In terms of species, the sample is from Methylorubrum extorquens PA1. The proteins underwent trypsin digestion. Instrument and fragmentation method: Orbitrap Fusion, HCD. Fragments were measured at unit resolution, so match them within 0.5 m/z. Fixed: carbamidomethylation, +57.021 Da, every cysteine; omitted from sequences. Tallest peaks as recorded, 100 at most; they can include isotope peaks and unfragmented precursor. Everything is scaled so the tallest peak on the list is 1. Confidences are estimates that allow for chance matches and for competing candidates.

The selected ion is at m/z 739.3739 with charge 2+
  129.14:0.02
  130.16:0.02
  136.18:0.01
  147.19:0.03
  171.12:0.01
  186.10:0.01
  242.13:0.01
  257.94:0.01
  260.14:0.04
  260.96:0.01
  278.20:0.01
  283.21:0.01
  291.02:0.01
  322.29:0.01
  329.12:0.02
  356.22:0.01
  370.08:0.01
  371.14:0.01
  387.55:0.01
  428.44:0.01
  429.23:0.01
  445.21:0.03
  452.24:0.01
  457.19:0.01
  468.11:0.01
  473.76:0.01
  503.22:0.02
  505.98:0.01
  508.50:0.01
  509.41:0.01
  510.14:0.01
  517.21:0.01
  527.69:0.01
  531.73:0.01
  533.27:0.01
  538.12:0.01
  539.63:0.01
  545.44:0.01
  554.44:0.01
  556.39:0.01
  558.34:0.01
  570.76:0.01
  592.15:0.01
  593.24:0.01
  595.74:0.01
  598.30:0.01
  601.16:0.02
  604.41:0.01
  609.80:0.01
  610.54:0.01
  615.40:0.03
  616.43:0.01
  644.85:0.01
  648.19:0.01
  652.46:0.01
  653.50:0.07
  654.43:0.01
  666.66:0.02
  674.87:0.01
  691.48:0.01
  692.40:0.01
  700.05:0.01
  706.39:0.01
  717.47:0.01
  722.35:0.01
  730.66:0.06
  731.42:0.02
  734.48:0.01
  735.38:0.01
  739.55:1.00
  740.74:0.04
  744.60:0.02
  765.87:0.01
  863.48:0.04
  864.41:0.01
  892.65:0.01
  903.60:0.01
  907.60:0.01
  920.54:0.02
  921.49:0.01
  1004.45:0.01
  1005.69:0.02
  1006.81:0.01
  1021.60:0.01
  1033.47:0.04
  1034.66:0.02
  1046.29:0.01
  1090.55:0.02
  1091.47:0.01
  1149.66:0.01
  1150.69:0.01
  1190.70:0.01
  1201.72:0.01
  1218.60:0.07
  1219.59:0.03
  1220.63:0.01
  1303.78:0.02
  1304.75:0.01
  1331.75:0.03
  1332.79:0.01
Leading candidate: GDRQNYEGLGQIK - firm
Precursor mass error: +0.8 ppm
Matched intensity: 33%
Backbone bonds with an ion: 11 of 12
Residues the ladder does not order: G1-D2
Matched peaks: 1218.60 [b11], 653.50 [y11^2], 730.66 [precursor-18^2], 1033.47 [b9], 260.14 [y2], 863.48 [b7], 147.19 [y1], 1331.75 [b12], 1219.59 [b11 13C], 615.40 [y6], 445.21 [y4], 1090.55 [b10], 920.54 [b8], 129.14 [y1-18], 744.60 [y7], 329.12 [b3], 1034.66 [b9 13C], 864.41 [b7 13C], 1091.47 [b10 13C], 734.48 [b6], 1332.79 [b12 13C], 554.44 [b5-17], 907.60 [y8], 616.43 [y6 13C], 242.13 [y2-18], 921.49 [b8 13C], 457.19 [b4], 1021.60 [y9], 1201.72 [b11-17], 136.18 [Imm-Y], 428.44 [y4-17], 558.34 [y5], 598.30 [y6-17], 706.39 [a6], 717.47 [b6-17], 1149.66 [y10]